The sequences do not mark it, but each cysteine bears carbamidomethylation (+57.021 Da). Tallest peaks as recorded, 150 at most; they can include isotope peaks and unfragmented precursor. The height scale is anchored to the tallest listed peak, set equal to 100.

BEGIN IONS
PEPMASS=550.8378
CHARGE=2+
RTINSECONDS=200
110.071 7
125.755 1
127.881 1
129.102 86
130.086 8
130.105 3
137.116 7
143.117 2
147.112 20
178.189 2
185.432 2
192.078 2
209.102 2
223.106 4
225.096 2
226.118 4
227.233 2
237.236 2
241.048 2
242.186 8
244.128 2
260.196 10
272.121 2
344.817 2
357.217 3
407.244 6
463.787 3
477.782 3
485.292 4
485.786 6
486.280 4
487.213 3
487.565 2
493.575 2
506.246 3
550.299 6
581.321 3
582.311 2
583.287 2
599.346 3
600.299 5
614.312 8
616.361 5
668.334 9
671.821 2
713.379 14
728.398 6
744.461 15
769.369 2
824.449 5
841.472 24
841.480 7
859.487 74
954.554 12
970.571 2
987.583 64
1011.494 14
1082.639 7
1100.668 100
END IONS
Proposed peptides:
#1 IKDKNEILK	high, 99%
PTMs: none
Share of listed intensity explained: 73%
Bond coverage: 8 of 8
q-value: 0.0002
Peak identities: 129.10 y1-H2O; 130.09 y1-NH3; 130.11 y1-H2O iso1; 147.11 y1; 242.19 b2; 244.13 int. KD; 260.20 y2; 357.22 b3; 477.78 b8^2; 485.29 y4-NH3; 485.79 y8-NH3^2; 487.21 int. DKNE; 599.35 b5; 616.36 y5; 728.40 b6; 744.46 y6; 824.45 b7-NH3; 841.48 b7; 859.49 y7; 954.55 b8; 970.57 y8-NH3; 987.58 y8; 1100.67 precursor

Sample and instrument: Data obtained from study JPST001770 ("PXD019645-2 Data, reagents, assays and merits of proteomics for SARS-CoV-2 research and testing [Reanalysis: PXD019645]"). The digest was prepared with trypsin. Tandem mass spectra were obtained on Orbitrap Fusion Lumos.